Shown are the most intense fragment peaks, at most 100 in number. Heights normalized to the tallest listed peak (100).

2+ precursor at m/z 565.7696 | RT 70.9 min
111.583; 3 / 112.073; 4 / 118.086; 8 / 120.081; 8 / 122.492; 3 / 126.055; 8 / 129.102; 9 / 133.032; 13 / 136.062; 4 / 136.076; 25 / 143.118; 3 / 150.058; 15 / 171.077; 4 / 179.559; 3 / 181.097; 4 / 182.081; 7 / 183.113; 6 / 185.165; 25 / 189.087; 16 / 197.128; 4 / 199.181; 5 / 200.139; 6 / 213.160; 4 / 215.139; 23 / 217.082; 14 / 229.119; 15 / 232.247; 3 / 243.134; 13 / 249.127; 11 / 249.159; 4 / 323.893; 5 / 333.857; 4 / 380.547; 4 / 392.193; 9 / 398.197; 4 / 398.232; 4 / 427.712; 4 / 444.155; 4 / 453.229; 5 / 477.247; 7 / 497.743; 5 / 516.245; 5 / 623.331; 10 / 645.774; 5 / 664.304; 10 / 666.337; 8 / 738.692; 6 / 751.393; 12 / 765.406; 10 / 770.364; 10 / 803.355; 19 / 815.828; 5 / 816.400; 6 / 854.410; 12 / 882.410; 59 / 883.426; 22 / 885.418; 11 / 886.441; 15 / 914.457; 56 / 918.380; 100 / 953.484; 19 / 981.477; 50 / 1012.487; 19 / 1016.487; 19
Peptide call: SEYQRFAVM (confident, 99%)
Precursor mass error: +1.8 ppm | Explained intensity: 38% | Backbone bonds with an ion: 6 of 8 | Source protein: Ribonucleoside-diphosphate reductase subunit M2 B (RRM2B, Q7LG56) | Protein positions: 329-337 | Taxon: Homo sapiens | Order taken from the database: S1-E2, F6-A7
Marked peaks:
| m/z | ion |
|---|---|
| 150.058 | y1 |
| 249.127 | y2 |
| 623.331 | y5 |
| 751.393 | y6 |
| 914.457 | y7 |
| 217.082 | b2 |
| 664.304 | b5 |
| 882.410 | b7 |
| 981.477 | b8 |
| 189.087 | a2 |
| 953.484 | a8 |
| 120.081 | imm(F) |
| 136.076 | imm(Y) |

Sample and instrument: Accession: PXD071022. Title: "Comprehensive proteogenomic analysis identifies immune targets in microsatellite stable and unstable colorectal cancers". Origin (species): Homo sapiens. Sample details: material: primary tumor tissue (large intestine); clinical group: mucinous adenocarcinoma; extract: HLA class I peptides (W6/32 immunoprecipitation). Proteolytic digestion was not part of the sample preparation. Acquisition was done on Orbitrap Ascend.